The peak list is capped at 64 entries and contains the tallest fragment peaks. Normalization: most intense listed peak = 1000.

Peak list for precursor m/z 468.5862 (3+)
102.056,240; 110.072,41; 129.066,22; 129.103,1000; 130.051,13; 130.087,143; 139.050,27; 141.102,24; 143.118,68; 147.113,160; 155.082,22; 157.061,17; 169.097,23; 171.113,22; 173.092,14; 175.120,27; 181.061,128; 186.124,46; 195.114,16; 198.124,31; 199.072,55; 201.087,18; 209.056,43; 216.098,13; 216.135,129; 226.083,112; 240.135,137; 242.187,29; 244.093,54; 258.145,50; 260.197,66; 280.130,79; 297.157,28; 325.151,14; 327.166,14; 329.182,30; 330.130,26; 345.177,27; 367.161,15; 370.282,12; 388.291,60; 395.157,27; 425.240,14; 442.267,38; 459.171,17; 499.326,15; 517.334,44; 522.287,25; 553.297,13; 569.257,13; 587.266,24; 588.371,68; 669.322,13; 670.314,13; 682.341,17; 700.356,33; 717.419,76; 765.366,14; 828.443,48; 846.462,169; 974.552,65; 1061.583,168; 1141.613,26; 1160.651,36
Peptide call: ENVSKEEAEKIK
Reliability: 99%
Alternative assignments: nothing close
Error: +4.6 ppm; Bond coverage: 10 of 11; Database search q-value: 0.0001; Residues the ladder does not order: E1-N2
Peak identities: 102.056 is a1, 129.103 is y1-18, 130.087 is y1-17, 147.113 is y1, 216.098 is a2, 226.083 is b2-18, 242.187 is y2-18, 244.093 is b2, 260.197 is y2, 325.151 is b3-18, 327.166 is internal SKE-18, 329.182 is internal AEK, 330.130 is internal EEA, 345.177 is internal SKE, 370.282 is y3-18, 388.291 is y3, 442.267 is internal AEKI, 459.171 is internal EEAE, 499.326 is y4-18, 517.334 is y4, 522.287 is y9-18^2, 588.371 is y5, 669.322 is b6-18, 717.419 is y6, 828.443 is y7-18, 846.462 is y7, 974.552 is y8, 1061.583 is y9, 1160.651 is y10

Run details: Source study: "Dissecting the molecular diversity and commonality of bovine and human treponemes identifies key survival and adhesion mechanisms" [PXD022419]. Recorded for this sample: organism: Treponema sp. T19; material: cell pellet. Digestion of the proteins employed trypsin. The data come from Q Exactive.